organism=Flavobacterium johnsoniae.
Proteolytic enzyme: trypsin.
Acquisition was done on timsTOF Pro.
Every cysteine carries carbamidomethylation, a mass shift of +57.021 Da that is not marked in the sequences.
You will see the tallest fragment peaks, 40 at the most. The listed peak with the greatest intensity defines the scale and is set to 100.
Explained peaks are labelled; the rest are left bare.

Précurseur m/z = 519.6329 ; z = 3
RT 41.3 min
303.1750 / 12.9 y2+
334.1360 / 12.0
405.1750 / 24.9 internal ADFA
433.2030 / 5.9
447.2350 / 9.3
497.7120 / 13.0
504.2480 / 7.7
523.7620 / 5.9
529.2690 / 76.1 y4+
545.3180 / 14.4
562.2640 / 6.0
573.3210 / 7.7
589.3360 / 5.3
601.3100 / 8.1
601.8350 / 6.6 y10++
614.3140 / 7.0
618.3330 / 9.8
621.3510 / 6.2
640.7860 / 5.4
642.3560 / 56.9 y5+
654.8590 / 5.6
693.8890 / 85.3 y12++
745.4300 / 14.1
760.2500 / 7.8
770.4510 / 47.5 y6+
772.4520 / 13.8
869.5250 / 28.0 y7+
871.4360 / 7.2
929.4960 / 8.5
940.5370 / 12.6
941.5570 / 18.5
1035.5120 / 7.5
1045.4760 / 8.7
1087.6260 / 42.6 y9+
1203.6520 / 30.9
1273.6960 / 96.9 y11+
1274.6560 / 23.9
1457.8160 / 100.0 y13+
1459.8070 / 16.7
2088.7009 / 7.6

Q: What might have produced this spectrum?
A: VALADFAVKLPEQR (almost certain, 99%)

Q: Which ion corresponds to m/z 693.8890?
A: m/z 693.8890 is y12++: the last 12 residues (LADFAVKLPEQR), charge 2+.